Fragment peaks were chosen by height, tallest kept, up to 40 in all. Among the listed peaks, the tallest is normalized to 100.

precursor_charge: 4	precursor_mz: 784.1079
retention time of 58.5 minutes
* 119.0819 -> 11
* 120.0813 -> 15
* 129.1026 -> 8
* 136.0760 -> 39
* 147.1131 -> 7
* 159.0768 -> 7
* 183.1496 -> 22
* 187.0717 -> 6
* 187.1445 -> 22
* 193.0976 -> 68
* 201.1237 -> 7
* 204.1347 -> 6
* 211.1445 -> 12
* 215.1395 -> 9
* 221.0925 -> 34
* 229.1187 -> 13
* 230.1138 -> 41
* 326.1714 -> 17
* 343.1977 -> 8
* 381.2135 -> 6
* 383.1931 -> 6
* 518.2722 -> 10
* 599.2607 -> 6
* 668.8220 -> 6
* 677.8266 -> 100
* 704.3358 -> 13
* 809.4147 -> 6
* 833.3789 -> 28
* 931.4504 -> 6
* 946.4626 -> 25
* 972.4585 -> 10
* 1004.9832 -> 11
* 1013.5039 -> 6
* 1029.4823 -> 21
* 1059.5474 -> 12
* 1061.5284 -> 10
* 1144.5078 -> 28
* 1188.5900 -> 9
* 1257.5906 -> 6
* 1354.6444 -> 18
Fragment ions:
- 120.0813: immonium F
- 129.1026: y1-H2O
- 136.0760: immonium Y
- 147.1131: y1
- 193.0976: a2
- 201.1237: y2-NH3
- 221.0925: b2
- 381.2135: y3
- 518.2722: y4
- 704.3358: y6
- 833.3789: y7
- 946.4626: y8
- 1059.5474: y9
- 1188.5900: y10
Putative peptide: GYIDASEDGFNKFNSDGQELIEADHYAK
Confidence in the match: 0.90
Not ruled out: none
Mods: none
Calculated mass: 3132.3949 Da
Error: +2.4 ppm
Intensity explained: 40%
Bonds covered: 9 of 27
Stretches of unproven order: G1-Y2, I3-Q18, A23-D24, Y26-A27

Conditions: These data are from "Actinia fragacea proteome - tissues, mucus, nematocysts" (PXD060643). Derived from Actinia fragacea. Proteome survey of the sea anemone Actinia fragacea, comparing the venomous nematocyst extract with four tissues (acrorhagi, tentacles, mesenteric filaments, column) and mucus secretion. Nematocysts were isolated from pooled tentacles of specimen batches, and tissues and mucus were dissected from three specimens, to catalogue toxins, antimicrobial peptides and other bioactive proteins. The sample: extract: SDT buffer protein extract, trypsin digest. Protease used: trypsin. The peptide ions were fragmented by HCD; the mass spectrometer was Q Exactive HF.